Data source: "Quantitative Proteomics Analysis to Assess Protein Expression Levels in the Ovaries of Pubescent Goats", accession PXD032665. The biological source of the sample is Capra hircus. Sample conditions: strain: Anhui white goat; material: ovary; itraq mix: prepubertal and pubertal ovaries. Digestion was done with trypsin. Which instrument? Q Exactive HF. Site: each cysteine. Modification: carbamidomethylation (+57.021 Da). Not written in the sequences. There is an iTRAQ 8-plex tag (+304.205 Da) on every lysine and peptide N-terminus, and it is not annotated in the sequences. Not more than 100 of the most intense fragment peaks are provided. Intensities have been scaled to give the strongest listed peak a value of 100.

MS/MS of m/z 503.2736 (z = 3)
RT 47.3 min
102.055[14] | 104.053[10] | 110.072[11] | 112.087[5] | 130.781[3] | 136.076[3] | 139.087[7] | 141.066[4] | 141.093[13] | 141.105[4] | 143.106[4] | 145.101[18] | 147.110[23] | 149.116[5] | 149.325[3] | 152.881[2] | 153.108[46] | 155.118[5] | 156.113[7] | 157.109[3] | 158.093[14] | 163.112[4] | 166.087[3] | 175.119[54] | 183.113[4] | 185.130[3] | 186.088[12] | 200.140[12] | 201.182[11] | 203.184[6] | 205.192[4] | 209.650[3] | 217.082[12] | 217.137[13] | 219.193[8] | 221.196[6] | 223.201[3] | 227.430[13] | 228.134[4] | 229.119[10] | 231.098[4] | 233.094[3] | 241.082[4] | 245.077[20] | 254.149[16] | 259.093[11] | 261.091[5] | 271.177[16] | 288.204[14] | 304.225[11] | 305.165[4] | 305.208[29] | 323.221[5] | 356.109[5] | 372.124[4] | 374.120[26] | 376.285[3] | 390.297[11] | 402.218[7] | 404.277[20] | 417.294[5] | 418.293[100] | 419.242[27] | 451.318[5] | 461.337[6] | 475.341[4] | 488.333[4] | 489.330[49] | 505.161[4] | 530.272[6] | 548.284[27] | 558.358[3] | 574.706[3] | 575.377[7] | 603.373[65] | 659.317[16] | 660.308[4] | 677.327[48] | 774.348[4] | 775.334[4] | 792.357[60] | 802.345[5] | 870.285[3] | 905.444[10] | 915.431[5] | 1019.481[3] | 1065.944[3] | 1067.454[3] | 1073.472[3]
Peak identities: y1 = 175.119; y2 = 288.204; y3 = 419.242; y4 = 548.284; y5 = 677.327; y6 = 792.357; y7 = 905.444; y8 = 1019.481; b1 = 418.293; b2 = 489.330; b3 = 603.373; y1-H2O = 157.109; y1-NH3 = 158.093; y2-NH3 = 271.177; y3-NH3 = 402.218; y4-H2O = 530.272; y5-H2O = 659.317; y5-NH3 = 660.308; y6-H2O = 774.348; y6-NH3 = 775.334; y9-NH3 = 1073.472; a1 = 390.297; a2 = 461.337; a3 = 575.377; internal AN = 186.088; internal NI-CO = 200.140; internal DE-CO = 217.082; internal NI = 228.134; internal ID = 229.119; internal EE-CO = 231.098; internal EM-CO = 233.094; internal EE-H2O = 241.082; internal DE = 245.077; internal EE = 259.093; internal EM = 261.091; internal DEE-H2O = 356.109; internal DEE = 374.120; internal DEEM = 505.161; immonium E = 102.055; immonium M = 104.053; immonium R-NH3 = 112.087
Peptide call: LANIDEEMLR (prob. 0.99)
Formula: C57[13C]7H110N17[15N]O21S | Calculated mass: 1506.8019 Da | Precursor mass error: -1.9 ppm | Cleavages seen: 9 of 9 | From protein: Arginine--tRNA ligase, cytoplasmic (RARS1, A0A452FHC1) | Protein positions: 547-556 | Organism: Capra hircus | Measured neutral mass: 1506.799 Da | Order taken from the database: none